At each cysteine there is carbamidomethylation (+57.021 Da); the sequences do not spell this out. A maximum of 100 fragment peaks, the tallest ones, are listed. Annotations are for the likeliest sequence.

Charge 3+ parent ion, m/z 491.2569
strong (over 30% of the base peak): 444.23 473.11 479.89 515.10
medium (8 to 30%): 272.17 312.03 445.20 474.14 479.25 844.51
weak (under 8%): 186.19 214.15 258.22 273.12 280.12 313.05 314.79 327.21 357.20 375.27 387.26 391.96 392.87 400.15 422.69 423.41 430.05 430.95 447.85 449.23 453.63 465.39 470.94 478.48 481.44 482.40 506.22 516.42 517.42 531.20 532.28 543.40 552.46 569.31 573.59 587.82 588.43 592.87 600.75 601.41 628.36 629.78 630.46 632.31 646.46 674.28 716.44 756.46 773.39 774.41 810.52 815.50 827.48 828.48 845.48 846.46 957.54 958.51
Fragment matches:
214.15 b2
272.17 y2
314.79 y6++
327.21 b3
422.69 b8++
444.23 y4
445.20 y4 isotope
479.25 b9++
515.10 b10++ or y5
516.42 y10++
543.40 b11++
600.75 b12++
628.36 y6
629.78 y12++
844.51 b8
845.48 b8 isotope
957.54 b9
958.51 b9 isotope
Potential peptides:
1. NVINQFGALAGDPR: 99%
Mods: none
Chemical formula: C64H102N20O20
Matched intensity: 59%
Protein's organism: Chlamydomonas reinhardtii
Measured neutral mass: 1470.749 Da
Residues whose order the peaks leave open: N1-V2, Q5-A8, P13-R14

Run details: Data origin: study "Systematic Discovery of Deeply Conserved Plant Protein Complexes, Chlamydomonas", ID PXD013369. Sample organism: Chlamydomonas reinhardtii. The sample: run type: fraction series; strain: UTEX 2337 (cell wall-less); material: whole cells; extract: nuclear extract (CelLytic PN kit); method: size exclusion fractionation (BioSep-SEC-s4000), Orbitrap Fusion; fraction: 34. Peptides were produced with trypsin as the protease. Fragment masses are of low resolution, good to about 0.5 m/z.